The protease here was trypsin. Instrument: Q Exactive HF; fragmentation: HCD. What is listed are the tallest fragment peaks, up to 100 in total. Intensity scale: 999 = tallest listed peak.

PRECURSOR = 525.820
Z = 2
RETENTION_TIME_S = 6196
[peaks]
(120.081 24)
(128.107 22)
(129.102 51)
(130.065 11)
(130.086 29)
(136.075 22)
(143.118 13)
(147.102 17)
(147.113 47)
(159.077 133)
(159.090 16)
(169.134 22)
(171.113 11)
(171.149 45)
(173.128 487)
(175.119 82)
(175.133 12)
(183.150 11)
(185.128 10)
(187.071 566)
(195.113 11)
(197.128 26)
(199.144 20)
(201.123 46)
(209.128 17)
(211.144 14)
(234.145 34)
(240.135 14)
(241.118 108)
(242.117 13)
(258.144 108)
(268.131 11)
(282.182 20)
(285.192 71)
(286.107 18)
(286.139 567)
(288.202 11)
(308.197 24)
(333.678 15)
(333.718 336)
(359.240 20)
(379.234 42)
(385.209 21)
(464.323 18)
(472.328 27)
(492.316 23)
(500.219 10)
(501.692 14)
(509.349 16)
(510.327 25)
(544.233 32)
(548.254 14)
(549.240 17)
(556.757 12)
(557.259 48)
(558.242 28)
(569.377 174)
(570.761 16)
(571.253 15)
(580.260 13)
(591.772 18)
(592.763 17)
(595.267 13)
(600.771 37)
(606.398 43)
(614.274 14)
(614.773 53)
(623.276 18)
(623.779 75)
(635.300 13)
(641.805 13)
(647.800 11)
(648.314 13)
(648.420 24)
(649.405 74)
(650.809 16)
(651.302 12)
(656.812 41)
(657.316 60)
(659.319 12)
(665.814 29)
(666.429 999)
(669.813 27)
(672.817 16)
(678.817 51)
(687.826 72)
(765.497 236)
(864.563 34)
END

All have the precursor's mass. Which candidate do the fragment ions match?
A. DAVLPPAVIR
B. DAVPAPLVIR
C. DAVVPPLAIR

Answer: C (DAVVPPLAIR). The b and y ion matches total 6 for A, 6 for B and 13 for C.

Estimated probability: 99%
Fragment ions: 666.429 (y6), 286.139 (b3), 187.071 (b2), 333.718 (y6++), 765.497 (y7), 569.377 (y5), 159.077 (a2), 258.144 (a3), 175.119 (y1), 649.405 (y6-NH3), 285.192 (y5++), 171.149 (internal VV-CO), 379.234 (internal PPLA), 864.563 (y8), 472.328 (y4), 197.128 (internal VP), 308.197 (internal PPL), 492.316 (internal PPLAI), 169.134 (internal VP-CO), 385.209 (b4), 199.144 (internal VV), 282.182 (internal PLA), 359.240 (y3), 211.144 (internal PL), 143.118 (internal AV-CO), 195.113 (internal PP), 288.202 (y2), 183.150 (internal PL-CO), 268.131 (b3-H2O), 171.113 (internal AV), 185.128 (internal LA)